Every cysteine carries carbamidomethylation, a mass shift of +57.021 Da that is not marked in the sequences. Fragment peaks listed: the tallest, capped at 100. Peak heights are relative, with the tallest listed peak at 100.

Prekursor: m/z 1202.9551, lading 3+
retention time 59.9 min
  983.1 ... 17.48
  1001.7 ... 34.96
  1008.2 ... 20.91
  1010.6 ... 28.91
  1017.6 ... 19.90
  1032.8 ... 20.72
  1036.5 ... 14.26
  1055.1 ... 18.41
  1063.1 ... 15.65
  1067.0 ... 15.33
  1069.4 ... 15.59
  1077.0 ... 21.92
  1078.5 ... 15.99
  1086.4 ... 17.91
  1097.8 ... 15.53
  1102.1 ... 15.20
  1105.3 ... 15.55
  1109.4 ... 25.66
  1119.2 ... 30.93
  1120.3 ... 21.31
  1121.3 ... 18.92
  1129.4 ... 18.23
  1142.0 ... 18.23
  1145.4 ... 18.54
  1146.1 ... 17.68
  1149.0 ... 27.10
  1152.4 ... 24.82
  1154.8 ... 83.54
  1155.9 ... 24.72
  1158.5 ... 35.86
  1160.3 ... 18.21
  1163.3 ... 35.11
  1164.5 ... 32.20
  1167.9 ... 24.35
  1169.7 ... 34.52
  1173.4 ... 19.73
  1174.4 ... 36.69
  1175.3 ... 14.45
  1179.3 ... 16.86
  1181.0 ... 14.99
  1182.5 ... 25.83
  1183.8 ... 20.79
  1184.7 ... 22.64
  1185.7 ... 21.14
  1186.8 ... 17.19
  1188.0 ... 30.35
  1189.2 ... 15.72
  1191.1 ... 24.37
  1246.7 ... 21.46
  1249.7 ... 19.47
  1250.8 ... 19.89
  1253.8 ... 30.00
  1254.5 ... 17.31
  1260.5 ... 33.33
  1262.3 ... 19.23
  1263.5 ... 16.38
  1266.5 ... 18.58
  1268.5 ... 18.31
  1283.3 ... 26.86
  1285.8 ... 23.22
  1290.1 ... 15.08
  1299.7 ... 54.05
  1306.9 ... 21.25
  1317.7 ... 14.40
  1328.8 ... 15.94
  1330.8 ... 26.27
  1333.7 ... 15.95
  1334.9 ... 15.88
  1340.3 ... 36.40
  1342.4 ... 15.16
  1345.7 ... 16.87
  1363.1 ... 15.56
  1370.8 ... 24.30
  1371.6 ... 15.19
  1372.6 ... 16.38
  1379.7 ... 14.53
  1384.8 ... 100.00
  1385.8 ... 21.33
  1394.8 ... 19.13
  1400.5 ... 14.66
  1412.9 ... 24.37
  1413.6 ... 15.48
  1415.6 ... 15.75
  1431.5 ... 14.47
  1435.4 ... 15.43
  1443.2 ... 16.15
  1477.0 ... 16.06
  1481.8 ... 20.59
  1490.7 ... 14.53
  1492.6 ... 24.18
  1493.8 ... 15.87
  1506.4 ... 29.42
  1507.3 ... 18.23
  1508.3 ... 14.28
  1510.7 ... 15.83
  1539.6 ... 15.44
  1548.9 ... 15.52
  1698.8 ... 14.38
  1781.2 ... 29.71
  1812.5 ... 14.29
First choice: STQGAEEVLKTHEEQLKEAQAVPATLQELEATK
How sure: 90%
PTMs: none; Formula: C154H256N42O57; Calculated mass: 3605.8424 Da; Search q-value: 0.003; Protein's organism: Mus musculus; Observed mass: 3605.843 Da
Peaks accounted for:
b19++ or y28+++ 1055.1
b20++ 1119.2
b21++ 1154.8
y12+ 1299.7
y13+ 1370.8
b14+ 1539.6
y16+ 1698.8

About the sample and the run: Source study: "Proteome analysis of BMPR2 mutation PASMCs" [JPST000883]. The sample derives from Mus musculus. Conditions of this sample: material: pulmonary artery smooth muscle cells; treatment: hypoxia. Enzymatic digestion was performed using trypsin. Instrument | Orbitrap Fusion ETD. Fragment m/z values are accurate only to about 0.5.